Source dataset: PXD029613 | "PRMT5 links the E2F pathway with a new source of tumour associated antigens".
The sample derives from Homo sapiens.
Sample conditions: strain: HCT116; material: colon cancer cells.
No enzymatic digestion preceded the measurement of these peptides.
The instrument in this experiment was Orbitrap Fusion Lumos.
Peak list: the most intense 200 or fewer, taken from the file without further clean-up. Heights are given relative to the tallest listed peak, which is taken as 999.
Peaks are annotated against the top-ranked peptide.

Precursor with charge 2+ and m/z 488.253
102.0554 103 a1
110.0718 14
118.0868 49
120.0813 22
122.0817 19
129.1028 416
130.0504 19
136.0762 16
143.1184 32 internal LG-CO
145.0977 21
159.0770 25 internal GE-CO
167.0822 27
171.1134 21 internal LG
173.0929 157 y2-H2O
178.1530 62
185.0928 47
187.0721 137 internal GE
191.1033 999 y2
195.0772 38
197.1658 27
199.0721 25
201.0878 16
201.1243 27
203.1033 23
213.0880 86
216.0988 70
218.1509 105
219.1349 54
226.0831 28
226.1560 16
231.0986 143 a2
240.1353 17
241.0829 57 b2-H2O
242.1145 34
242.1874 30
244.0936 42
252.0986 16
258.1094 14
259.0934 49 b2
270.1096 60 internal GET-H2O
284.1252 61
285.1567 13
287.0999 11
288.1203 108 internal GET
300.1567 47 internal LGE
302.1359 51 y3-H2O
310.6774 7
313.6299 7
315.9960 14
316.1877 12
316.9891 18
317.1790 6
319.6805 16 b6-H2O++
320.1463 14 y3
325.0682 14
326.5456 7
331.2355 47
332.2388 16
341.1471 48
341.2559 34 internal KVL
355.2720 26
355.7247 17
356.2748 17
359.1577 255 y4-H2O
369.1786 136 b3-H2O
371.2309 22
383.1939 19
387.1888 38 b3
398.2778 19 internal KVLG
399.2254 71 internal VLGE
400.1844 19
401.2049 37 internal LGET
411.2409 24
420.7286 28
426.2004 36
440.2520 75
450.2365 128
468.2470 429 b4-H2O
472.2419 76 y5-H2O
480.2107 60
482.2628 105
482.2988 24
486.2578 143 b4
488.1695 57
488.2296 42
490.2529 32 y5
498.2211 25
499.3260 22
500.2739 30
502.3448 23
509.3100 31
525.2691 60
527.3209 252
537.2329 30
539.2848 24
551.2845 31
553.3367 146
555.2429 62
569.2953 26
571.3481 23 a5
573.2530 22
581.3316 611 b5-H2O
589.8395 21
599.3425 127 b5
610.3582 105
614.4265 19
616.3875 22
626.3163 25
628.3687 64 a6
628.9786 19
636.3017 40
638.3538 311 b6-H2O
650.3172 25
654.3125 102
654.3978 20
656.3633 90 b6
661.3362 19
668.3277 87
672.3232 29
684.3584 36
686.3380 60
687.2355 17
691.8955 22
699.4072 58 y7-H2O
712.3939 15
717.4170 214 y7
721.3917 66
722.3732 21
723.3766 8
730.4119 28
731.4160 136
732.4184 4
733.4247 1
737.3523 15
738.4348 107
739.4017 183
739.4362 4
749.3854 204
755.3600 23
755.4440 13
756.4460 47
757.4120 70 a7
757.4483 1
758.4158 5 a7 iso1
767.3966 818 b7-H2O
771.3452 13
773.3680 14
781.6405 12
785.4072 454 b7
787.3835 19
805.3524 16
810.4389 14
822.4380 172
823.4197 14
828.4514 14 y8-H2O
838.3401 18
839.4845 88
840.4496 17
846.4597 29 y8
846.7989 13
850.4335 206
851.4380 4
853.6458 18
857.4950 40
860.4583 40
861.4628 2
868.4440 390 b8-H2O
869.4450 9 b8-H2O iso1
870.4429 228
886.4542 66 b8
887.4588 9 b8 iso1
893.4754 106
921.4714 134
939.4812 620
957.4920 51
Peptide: EEKVLGETA [99%]
Molecular formula: C41H70N10O17 | Monoisotopic mass: 974.4920 Da | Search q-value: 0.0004 | Protein's organism: Homo sapiens | Order not fixed by the main ion series: none